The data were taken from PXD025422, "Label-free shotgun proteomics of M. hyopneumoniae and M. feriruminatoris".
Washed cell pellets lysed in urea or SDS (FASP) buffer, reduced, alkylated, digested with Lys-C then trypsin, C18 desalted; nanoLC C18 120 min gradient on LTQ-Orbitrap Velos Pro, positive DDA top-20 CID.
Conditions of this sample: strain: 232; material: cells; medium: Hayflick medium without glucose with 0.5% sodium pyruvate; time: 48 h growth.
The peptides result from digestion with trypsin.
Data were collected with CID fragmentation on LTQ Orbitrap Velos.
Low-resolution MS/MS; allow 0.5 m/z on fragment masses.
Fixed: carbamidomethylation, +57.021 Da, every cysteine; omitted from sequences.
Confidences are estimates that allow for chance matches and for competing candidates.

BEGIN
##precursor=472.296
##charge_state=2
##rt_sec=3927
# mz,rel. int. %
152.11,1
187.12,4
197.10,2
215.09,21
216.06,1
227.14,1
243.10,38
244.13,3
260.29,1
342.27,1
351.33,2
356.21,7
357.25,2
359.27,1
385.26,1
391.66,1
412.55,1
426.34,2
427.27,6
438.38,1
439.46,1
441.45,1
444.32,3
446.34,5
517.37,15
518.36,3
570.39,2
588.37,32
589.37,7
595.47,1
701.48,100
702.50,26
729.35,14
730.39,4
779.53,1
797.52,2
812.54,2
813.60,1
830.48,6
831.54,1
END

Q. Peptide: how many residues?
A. It contains 9 residues.

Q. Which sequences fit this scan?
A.
* LELAASLVK | high, 99%

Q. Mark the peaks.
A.
a2	215.09
b2	243.10
y7(2+)	351.33
b3	356.21
b3+i	357.25
y3	359.27
b4	427.27
y4	446.34
y5	517.37
y5+i	518.36
y6	588.37
y6+i	589.37
y7	701.48
y7+i	702.50
b8	797.52
y8-H2O	812.54
y8-H2O+i	813.60
y8	830.48
y8+i	831.54

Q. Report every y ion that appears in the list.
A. y3, y4, y5, y6, y7 and y8.